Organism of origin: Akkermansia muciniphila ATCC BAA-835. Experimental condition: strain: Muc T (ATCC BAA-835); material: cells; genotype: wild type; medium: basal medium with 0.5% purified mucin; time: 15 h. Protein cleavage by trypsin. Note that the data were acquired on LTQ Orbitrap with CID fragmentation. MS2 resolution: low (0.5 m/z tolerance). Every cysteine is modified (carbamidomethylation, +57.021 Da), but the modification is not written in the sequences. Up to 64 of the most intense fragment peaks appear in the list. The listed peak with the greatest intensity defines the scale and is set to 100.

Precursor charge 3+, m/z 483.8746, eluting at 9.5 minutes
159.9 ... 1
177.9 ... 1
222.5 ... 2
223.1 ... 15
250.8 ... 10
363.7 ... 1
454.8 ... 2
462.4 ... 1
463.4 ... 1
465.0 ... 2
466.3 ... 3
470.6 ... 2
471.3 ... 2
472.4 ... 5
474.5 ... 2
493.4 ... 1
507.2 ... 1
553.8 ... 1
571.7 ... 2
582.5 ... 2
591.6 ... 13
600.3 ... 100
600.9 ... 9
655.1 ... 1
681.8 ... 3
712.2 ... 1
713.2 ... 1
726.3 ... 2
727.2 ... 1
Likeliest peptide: SYGEKDYNNM(ox)GR
Confidence: probable
PTMs: oxidation on M10; Molecular formula: C59H88N18O23S; Monoisotopic mass: 1448.5990 Da; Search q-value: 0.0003; Taxon: Akkermansia muciniphila; Stretches of unproven order: E4-R12
Marked peaks:
- 223.1: a2
- 250.8: b2
- 571.7: y9++
- 591.6: y10-H2O++ or y10-NH3++
- 600.3: y10++
- 681.8: y11++